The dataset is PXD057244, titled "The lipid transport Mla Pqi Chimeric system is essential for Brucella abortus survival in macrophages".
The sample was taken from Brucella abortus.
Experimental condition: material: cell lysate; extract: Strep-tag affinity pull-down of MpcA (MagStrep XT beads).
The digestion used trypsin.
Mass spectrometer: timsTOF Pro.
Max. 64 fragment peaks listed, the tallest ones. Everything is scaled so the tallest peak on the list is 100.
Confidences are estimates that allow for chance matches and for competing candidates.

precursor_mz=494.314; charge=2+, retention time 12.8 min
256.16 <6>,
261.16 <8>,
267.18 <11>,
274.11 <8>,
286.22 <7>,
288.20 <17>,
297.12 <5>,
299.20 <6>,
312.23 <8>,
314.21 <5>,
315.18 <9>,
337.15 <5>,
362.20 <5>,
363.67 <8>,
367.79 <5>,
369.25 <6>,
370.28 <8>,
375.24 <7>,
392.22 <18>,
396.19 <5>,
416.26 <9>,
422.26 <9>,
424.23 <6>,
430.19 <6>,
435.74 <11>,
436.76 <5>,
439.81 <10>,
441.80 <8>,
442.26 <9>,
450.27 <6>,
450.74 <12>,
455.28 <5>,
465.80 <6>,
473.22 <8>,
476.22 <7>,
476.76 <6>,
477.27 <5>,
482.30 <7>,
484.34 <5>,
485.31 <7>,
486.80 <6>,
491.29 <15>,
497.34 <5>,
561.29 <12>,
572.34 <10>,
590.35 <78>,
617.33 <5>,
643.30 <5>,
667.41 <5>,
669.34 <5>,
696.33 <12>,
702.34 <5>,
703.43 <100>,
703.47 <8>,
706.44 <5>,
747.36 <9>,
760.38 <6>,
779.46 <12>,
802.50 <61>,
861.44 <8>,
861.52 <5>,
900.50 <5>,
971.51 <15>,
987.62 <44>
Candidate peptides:
* GKVIVVTSGK, 0.99
Formula: C44H82N12O13
Monoisotopic mass: 986.6124 Da
Cleavages seen: 6 of 9
From protein: Septum site-determining protein MinD (minD, Q577D4)
Residues: 2-11
Species: Brucella abortus
Labelled peaks:
ion	m/z
y4	392.22
y6	590.35
y7	703.43
y8	802.50
y9(2+)	465.80
b5	497.34
y6-18	572.34
b3-18	267.18
precursor-18(2+)	485.31
precursor	987.62